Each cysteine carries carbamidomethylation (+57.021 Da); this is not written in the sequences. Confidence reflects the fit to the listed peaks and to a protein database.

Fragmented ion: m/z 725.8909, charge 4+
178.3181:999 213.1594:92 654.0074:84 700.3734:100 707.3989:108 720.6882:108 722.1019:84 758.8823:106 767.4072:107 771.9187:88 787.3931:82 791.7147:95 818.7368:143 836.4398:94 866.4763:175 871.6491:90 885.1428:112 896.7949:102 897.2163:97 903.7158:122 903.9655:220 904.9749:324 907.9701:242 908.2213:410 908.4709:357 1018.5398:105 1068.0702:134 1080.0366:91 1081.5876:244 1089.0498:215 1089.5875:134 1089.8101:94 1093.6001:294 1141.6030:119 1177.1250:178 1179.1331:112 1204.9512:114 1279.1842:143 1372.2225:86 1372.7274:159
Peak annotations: y25+++ (896.7949), z17++ (904.9749), z19++ +NI (1018.5398), z20++ +V (1068.0702), z21++ +F (1141.6030), z22++ +A (1177.1250), b2+ +IV (213.1594), c7+ (767.4072), c8+ +V (866.4763), c10+ +NI (1093.6001), c22++ (1179.1331), c24++ +LS (1279.1842), c26++ +DA (1372.2225), c26++ isotope (1372.7274)
Proposed peptides:
- IVDFGAFVNILPGKDGLVHISM[Oxidation]LSDAR (90%)
Modified residues: oxidation on M22
Formula: C131H210N34O38S
Precursor mass error: +2.7 ppm
Matched intensity: 31%
Backbone bonds with an ion: 9 of 26
Precursor neutral mass: 2899.534 Da

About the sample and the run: Experimental condition: organism: Homo sapiens; method: Orbitrap Fusion Lumos, trypsin digest, EThcD. The protein sample was treated with trypsin for digestion. Tandem mass spectra were obtained by EThcD.